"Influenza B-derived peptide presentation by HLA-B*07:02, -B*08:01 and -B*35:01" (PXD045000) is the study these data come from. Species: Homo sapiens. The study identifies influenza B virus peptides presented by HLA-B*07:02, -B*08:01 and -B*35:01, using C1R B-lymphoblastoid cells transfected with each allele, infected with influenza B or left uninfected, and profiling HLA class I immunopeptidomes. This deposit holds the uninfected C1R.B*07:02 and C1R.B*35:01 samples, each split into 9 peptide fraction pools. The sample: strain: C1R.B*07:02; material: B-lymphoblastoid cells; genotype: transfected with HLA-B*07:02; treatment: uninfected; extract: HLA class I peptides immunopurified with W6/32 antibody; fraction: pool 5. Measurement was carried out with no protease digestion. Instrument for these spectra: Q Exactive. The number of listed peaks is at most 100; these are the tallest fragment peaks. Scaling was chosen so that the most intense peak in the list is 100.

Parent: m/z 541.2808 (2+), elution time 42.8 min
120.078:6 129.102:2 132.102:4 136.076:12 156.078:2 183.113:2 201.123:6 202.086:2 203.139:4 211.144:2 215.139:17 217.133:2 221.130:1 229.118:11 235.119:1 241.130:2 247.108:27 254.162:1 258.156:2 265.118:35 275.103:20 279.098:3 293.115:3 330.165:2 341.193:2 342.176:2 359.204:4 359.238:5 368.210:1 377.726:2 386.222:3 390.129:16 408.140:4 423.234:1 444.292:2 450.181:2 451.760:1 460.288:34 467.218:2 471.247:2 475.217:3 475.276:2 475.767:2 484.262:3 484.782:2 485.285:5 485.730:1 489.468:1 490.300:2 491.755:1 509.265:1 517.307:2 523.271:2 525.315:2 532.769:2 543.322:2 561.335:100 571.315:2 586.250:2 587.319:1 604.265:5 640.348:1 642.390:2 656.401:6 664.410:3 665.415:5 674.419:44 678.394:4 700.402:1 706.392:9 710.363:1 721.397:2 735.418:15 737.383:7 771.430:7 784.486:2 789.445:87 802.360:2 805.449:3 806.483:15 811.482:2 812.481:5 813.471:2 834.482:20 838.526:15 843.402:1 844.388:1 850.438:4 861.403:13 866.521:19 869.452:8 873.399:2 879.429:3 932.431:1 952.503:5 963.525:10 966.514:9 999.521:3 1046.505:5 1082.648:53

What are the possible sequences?
EYDLTTRIA
Assignment confidence: confident, 99%

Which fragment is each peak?
136.076 Imm-Y; 201.123 DL-CO internal; 203.139 y(2); 215.139 LT internal; 229.118 DL internal; 258.156 TR internal; 265.118 a(2); 275.103 b(2)-H2O; 279.098 YD internal; 293.115 b(2); 330.165 DLT internal; 341.193 TTR-H2O internal; 359.204 TTR internal; 359.238 y(3); 386.222 y(7)-H2O++; 390.129 b(3)-H2O; 408.140 b(3); 460.288 y(4); 532.769 prec-NH3++; 543.322 y(5)-H2O; 561.335 y(5); 604.265 b(5)-H2O; 674.419 y(6); 771.430 y(7)-H2O; 789.445 y(7); 861.403 b(7)-H2O; 952.503 y(8)

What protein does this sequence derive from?
Eukaryotic translation initiation factor 3 subunit E (EIF3E, P60228), residues 3 to 11.

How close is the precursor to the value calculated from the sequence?
Error +1.8 ppm vs. calculated m/z 541.2798.

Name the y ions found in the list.
y2, y3, y4, y5, y6, y7 and y8.